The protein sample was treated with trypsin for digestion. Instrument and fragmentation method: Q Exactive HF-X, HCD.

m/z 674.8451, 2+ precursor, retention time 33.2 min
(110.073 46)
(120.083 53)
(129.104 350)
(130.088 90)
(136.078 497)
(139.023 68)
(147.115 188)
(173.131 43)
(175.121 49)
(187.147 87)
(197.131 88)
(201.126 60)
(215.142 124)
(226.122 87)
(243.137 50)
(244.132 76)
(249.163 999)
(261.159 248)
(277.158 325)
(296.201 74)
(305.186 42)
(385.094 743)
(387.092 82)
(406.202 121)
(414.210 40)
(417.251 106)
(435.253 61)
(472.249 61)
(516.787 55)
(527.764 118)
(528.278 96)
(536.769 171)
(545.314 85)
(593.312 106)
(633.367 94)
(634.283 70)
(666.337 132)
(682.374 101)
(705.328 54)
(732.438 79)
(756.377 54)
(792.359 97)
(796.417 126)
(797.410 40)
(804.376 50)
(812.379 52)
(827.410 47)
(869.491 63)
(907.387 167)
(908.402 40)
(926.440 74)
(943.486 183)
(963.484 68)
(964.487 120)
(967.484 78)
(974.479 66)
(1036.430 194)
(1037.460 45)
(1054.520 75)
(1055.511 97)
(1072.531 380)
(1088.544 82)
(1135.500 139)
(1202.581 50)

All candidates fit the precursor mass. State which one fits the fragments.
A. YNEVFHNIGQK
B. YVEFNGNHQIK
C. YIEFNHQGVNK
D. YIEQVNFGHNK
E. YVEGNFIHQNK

Answer C: YIEFNHQGVNK.

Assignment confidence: secure
Assignments: 110.073 = imm(H), 120.083 = imm(F), 129.104 = y1-H2O, 130.088 = y1-NH3, 136.078 = imm(Y), 147.115 = y1, 243.137 = internal-IE, 244.132 = y2-NH3, 249.163 = a2, 261.159 = y2, 277.158 = b2, 406.202 = b3, 417.251 = y4, 472.249 = y8^2+, 527.764 = y9-H2O^2+, 536.769 = y9^2+, 545.314 = y5, 593.312 = y10^2+, 666.337 = precursor-NH3^2+, 682.374 = y6, 796.417 = y7, 804.376 = b6, 943.486 = y8, 1054.520 = y9-H2O, 1055.511 = y9-NH3, 1072.531 = y9, 1202.581 = b10
Likely interfering peptide: ITVEDSASENER/2 at m/z 675.32, with 175.121 = y1, 215.142 = b2, 634.283 = y5, 705.328 = y6, 792.359 = y7, 907.387 = y8, 1036.430 = y9, 1135.500 = y10